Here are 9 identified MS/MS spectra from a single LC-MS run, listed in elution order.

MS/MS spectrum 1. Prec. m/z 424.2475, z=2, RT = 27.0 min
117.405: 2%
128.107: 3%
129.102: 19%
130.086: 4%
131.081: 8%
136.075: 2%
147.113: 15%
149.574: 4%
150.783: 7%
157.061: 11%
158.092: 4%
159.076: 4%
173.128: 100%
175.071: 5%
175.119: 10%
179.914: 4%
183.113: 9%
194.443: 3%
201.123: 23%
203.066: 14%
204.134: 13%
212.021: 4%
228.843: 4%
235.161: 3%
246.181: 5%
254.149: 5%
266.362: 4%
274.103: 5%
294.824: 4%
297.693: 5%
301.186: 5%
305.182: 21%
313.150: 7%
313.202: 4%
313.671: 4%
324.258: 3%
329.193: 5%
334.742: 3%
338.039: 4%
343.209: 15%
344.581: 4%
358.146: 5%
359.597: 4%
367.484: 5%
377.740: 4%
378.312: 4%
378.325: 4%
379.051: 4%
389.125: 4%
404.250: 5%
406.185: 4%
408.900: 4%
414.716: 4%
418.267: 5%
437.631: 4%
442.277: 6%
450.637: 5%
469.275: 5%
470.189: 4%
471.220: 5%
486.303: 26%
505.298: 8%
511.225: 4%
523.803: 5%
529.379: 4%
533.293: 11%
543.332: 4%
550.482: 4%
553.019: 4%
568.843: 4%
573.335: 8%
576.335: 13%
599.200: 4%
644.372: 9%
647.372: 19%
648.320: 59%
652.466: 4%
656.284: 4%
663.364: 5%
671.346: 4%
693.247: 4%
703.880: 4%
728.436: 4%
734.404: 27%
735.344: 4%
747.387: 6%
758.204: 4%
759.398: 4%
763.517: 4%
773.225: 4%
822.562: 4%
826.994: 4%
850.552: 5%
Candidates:
#1 LSAATSAVK: 0.99
Fragment assignments: 129.102 (y1-H2O) | 130.086 (y1-NH3) | 147.113 (y1) | 173.128 (a2) | 183.113 (b2-H2O) | 201.123 (b2) | 246.181 (y2) | 254.149 (b3-H2O) | 404.250 (y4) | 505.298 (y5) | 576.335 (y6) | 647.372 (y7) | 734.404 (y8)

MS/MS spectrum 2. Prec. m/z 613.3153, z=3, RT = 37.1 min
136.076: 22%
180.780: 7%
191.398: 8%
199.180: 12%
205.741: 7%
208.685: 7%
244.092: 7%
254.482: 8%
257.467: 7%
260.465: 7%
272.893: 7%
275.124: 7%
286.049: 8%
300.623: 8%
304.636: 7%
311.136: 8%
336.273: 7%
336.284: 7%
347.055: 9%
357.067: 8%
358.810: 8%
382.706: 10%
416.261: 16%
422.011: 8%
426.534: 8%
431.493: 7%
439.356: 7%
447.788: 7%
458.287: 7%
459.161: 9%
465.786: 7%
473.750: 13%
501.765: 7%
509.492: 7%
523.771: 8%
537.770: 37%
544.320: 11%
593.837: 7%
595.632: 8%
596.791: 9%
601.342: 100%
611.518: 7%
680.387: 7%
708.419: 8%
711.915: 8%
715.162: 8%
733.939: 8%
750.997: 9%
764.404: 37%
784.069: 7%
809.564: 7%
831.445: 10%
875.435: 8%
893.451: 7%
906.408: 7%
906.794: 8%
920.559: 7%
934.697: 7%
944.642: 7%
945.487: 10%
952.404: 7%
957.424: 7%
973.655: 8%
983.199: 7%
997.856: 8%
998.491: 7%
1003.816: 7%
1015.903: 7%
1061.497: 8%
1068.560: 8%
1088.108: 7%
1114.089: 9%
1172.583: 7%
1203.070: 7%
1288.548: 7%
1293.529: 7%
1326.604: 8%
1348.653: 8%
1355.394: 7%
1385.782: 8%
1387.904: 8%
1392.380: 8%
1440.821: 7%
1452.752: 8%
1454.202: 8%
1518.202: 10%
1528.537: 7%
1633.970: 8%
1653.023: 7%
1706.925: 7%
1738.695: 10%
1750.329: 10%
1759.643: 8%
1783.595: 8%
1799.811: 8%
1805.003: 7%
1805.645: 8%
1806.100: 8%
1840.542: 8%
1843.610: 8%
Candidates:
#1 ILHHTTGANEYGQQLR: 0.90
Fragment assignments: 136.076 (imm(Y)) | 199.180 (a2) | 382.706 (y6++) | 416.261 (y3) | 537.770 (b10++) | 544.320 (y4) | 601.342 (y5) | 764.404 (y6) | 831.445 (b8) | 875.435 (y7-H2O) | 893.451 (y7) | 945.487 (b9) | 1061.497 (y9-NH3)

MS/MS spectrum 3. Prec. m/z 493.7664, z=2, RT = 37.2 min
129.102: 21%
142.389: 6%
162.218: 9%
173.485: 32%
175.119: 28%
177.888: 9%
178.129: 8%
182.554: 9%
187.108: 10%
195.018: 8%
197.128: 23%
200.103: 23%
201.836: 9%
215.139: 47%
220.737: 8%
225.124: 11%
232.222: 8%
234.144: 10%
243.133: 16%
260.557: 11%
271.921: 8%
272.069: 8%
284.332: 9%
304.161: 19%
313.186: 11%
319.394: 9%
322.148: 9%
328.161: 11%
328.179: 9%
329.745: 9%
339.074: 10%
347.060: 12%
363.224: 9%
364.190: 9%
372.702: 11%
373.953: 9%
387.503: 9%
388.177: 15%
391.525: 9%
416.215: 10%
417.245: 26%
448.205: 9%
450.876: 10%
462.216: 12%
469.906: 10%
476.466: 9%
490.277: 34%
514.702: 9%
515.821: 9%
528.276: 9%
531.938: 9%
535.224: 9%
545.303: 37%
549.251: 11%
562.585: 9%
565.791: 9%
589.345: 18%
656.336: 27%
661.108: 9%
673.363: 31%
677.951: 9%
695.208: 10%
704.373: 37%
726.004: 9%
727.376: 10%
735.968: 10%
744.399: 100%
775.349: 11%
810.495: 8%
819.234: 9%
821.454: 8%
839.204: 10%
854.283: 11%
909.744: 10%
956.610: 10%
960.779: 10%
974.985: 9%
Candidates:
#1 ELAQQIER: 0.99
Fragment assignments: 175.119 (y1) | 215.139 (a2) | 225.124 (b2-H2O) | 243.133 (b2) | 304.161 (y2) | 313.186 (internal LAQ) | 328.161 (internal AQQ) | 328.179 (y5-H2O++) | 364.190 (y6-NH3++) | 372.702 (y6++) | 417.245 (y3) | 528.276 (y4-NH3) | 545.303 (y4) | 656.336 (y5-NH3) | 673.363 (y5) | 727.376 (y6-NH3) | 744.399 (y6)

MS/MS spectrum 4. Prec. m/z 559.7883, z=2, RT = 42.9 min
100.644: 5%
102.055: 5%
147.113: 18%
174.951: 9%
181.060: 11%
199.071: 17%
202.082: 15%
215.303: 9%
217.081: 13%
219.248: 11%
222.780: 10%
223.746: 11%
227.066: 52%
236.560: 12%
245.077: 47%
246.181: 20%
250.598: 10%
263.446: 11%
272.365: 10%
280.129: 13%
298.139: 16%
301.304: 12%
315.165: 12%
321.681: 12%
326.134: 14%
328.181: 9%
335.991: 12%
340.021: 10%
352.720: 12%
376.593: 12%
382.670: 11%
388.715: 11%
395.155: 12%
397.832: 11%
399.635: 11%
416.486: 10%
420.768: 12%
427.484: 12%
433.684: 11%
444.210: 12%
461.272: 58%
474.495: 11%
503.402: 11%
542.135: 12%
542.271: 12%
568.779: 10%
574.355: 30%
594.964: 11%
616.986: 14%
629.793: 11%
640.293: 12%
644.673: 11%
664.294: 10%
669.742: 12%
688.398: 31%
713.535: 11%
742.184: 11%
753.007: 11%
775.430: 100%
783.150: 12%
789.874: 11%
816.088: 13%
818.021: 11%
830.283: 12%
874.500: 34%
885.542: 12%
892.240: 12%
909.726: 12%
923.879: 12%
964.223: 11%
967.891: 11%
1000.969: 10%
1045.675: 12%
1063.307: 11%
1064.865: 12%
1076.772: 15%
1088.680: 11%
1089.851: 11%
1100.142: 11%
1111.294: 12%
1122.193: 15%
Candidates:
#1 EDVSNLSQVK: 0.99
Fragment assignments: 102.055 (a1) | 147.113 (y1) | 217.081 (a2) | 227.066 (b2-H2O) | 245.077 (b2) | 246.181 (y2) | 315.165 (internal SNL) | 326.134 (b3-H2O) | 461.272 (y4) | 574.355 (y5) | 640.293 (b6-H2O) | 688.398 (y6) | 775.430 (y7) | 874.500 (y8)

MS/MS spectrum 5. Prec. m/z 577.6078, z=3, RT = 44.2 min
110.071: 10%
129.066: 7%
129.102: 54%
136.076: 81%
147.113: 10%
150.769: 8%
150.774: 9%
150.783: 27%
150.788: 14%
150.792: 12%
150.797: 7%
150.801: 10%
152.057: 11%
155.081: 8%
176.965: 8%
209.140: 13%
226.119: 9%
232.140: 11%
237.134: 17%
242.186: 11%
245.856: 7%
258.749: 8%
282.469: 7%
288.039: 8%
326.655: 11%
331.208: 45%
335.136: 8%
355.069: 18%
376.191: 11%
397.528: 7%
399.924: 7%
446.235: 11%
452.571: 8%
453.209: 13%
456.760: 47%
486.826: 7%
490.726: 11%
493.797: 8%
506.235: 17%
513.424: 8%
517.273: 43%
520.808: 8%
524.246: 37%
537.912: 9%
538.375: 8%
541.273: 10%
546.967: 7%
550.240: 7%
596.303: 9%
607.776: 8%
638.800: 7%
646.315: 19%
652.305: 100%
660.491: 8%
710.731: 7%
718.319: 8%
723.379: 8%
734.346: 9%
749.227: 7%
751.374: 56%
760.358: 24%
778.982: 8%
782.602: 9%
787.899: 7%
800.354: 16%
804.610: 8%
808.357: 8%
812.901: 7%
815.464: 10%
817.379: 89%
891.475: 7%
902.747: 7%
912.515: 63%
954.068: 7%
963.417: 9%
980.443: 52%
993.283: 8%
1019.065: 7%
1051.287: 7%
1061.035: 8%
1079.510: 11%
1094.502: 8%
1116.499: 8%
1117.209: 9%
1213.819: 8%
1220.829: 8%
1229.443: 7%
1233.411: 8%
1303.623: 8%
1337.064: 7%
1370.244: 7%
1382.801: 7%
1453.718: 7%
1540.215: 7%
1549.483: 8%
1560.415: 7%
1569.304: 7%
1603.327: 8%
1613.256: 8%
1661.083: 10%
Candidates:
#1 HVDTAQVYGNEADVGR: 0.99
Fragment assignments: 110.071 (imm(H)) | 136.076 (imm(Y)) | 209.140 (a2) | 232.140 (y2) | 237.134 (b2) | 326.655 (b6++) | 331.208 (y3) | 335.136 (internal YGN) | 376.191 (b7++) | 446.235 (y4) | 453.209 (b4) | 490.726 (y9++) | 506.235 (b5-H2O) | 517.273 (y5) | 524.246 (b5) | 607.776 (b11++) | 646.315 (y6) | 652.305 (b6) | 723.379 (a7) | 734.346 (b7-NH3) | 751.374 (b7) | 760.358 (y7) | 800.354 (y8-NH3) | 817.379 (y8) | 963.417 (y9-NH3) | 980.443 (y9) | 1079.510 (y10)

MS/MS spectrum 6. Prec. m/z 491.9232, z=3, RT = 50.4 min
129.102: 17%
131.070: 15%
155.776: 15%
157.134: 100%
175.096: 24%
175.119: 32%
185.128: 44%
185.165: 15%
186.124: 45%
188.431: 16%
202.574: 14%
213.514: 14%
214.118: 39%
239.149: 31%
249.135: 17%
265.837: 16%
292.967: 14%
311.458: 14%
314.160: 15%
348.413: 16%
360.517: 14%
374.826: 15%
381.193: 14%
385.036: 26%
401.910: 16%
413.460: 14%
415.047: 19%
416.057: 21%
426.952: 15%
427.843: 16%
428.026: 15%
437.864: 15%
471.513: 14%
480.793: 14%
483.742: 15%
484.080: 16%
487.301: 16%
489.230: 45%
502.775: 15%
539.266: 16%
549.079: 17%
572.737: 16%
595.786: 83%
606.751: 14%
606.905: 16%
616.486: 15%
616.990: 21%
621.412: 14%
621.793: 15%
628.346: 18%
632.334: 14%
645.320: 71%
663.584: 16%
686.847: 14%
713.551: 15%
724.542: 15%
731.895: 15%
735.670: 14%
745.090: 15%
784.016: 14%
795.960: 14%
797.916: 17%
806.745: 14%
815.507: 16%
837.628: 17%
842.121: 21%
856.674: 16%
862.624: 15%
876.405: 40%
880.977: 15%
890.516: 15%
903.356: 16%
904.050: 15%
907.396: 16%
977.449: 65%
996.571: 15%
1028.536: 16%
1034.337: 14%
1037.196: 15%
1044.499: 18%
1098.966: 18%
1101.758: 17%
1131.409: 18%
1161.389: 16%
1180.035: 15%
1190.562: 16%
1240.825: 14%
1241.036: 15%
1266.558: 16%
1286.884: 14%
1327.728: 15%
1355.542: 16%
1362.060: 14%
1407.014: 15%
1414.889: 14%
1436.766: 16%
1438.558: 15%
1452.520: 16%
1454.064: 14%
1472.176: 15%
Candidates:
#1 ALVNVTDEAEKER: 0.99
Fragment assignments: 157.134 (a2) | 175.119 (y1) | 185.128 (b2) | 381.193 (y6++) | 489.230 (y8++) | 595.786 (y10++) | 632.334 (y5) | 645.320 (y11++) | 876.405 (y7) | 977.449 (y8) | 1190.562 (y10)

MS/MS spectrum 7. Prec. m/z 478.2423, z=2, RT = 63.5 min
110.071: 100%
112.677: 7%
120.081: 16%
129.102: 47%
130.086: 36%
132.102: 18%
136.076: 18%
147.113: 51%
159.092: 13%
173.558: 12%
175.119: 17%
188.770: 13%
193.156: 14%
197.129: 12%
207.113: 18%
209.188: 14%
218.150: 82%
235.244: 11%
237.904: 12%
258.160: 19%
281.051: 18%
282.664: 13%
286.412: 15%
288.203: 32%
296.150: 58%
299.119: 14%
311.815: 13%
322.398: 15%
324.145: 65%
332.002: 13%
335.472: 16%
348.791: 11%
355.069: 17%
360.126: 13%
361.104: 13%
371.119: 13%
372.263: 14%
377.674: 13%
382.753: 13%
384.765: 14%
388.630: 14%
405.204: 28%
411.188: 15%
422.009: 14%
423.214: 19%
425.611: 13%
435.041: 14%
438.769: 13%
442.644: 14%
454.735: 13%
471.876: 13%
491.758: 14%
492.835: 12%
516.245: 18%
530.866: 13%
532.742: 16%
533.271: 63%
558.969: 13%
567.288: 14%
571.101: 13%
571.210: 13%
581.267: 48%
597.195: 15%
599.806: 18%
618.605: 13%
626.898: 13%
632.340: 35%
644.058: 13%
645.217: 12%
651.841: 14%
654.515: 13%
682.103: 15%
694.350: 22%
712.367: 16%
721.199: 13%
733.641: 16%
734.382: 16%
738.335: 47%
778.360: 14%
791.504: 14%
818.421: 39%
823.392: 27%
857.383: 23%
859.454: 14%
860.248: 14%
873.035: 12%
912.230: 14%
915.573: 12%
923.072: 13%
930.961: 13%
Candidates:
#1 HWVWEAK: 0.99
Fragment assignments: 110.071 (imm(H)) | 129.102 (y1-H2O) | 130.086 (y1-NH3) | 147.113 (y1) | 159.092 (imm(W)) | 218.150 (y2) | 296.150 (a2) | 324.145 (b2) | 405.204 (b3-H2O) | 423.214 (b3) | 516.245 (y4-NH3) | 533.271 (y4) | 632.340 (y5) | 738.335 (b5) | 818.421 (y6)

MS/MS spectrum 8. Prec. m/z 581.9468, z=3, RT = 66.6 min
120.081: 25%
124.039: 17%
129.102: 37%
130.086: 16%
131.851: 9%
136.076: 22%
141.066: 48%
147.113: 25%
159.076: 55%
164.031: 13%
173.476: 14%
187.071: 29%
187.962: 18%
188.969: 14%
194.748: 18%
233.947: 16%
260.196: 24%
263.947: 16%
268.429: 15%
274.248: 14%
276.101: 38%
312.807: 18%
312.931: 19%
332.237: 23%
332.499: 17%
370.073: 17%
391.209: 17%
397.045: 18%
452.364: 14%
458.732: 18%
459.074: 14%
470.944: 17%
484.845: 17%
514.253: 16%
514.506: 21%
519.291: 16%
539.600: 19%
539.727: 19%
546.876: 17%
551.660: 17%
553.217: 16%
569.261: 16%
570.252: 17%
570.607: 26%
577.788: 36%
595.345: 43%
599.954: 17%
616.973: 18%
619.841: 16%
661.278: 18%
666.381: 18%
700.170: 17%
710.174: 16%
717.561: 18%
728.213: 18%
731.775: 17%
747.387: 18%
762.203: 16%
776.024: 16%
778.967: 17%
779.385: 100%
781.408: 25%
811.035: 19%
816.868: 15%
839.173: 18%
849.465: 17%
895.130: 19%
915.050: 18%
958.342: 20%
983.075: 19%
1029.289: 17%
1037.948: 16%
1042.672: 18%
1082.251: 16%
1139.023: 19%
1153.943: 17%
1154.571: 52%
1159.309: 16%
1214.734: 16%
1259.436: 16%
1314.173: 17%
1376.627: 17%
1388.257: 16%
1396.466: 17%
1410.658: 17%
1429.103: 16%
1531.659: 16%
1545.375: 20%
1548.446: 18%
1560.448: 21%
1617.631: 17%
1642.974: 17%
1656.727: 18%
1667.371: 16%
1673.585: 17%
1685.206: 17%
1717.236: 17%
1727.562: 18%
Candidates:
#1 GEM[Oxidation]QKPFEDATYALK: 0.99
Fragment assignments: 120.081 (imm(F)) | 129.102 (y1-H2O) | 130.086 (y1-NH3) | 136.076 (imm(Y)) | 147.113 (y1) | 159.076 (a2) | 187.071 (b2) | 260.196 (y2) | 391.209 (y7++) | 539.727 (b9++) | 577.788 (y10++) | 595.345 (y5) | 661.278 (internal PFEDAT) | 666.381 (y6) | 747.387 (y13-CH4SO++) | 779.385 (y13++) | 781.408 (y7) | 1154.571 (y10)

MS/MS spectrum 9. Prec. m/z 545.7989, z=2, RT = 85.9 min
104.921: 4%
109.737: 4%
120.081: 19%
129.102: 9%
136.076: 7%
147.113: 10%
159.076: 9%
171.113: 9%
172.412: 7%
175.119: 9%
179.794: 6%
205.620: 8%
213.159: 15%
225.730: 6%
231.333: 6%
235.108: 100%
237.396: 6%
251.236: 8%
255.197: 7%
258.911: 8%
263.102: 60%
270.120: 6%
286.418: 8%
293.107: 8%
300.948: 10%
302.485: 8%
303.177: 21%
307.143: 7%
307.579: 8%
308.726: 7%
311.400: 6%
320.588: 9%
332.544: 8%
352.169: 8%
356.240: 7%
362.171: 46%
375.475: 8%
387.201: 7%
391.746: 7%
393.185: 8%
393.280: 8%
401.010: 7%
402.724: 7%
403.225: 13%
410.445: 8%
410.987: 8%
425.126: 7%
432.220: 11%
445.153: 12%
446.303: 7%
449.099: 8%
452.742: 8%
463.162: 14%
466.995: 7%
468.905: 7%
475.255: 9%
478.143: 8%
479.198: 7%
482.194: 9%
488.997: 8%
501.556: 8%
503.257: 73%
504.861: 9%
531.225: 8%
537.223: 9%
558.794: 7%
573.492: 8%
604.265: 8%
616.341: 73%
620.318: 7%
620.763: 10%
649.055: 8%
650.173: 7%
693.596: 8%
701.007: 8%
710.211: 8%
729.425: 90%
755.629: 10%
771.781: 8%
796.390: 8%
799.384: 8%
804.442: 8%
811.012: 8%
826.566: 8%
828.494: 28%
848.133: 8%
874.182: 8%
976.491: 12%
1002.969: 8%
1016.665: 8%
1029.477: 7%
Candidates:
#1 DFVLLAEQR: 0.99
Fragment assignments: 120.081 (imm(F)) | 175.119 (y1) | 213.159 (internal VL) | 235.108 (a2) | 263.102 (b2) | 303.177 (y2) | 362.171 (b3) | 432.220 (y3) | 475.255 (b4) | 503.257 (y4) | 616.341 (y5) | 729.425 (y6) | 828.494 (y7)

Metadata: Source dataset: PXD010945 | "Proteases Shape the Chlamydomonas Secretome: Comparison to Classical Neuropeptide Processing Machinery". The sample was sourced from Chlamydomonas reinhardtii. Recorded for this sample: material: soluble secretome of mating gametes; extract: SDS-PAGE gel slice, tryptic digest. Protease used: trypsin. For these measurements the instrument was Orbitrap Fusion.